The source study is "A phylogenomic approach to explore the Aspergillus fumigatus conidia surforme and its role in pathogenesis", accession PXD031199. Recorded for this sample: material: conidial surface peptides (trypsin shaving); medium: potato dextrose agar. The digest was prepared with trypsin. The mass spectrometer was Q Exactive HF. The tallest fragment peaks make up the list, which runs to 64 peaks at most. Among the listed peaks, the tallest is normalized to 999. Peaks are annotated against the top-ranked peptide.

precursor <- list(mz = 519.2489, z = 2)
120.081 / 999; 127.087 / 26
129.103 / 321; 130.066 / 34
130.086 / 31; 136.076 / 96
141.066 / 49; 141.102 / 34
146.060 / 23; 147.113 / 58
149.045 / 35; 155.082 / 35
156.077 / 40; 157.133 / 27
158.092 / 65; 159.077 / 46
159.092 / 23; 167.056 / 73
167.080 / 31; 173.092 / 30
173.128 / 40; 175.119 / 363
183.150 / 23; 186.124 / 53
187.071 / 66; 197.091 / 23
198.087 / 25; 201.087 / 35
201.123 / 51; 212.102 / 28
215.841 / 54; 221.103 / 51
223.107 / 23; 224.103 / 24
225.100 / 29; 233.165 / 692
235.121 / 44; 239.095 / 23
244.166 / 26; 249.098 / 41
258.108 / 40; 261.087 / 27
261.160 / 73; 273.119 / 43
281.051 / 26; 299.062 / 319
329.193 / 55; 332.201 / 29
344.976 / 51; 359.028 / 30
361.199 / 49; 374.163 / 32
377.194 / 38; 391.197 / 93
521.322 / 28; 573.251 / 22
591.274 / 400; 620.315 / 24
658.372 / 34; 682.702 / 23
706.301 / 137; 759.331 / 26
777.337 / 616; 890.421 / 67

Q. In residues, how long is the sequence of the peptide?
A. Number of residues: 9.

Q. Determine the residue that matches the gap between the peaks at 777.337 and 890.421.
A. Between the peaks lies a gap of 113.084, matching leucine or isoleucine (L/I), for which the residue mass is 113.084.

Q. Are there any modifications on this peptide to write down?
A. Negative.

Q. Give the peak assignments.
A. 120.081 [imm F], 158.092 [y1-NH3], 159.077 [int. AD-CO], 173.092 [int. AE-CO], 175.119 [y1], 187.071 [int. AD], 201.087 [int. AE], 233.165 [a2], 258.108 [int. ADA], 261.160 [b2], 273.119 [y2-NH3], 332.201 [b3], 374.163 [y3-NH3], 391.197 [y3], 591.274 [y5], 706.301 [y6], 759.331 [y7-H2O], 777.337 [y7], 890.421 [y8]

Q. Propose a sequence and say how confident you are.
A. FIADAETDR (0.99)

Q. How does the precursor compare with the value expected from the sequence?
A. The error is +0.7 ppm, given a calculated m/z of 519.2485.

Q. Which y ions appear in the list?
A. y1, y3, y5, y6, y7 and y8.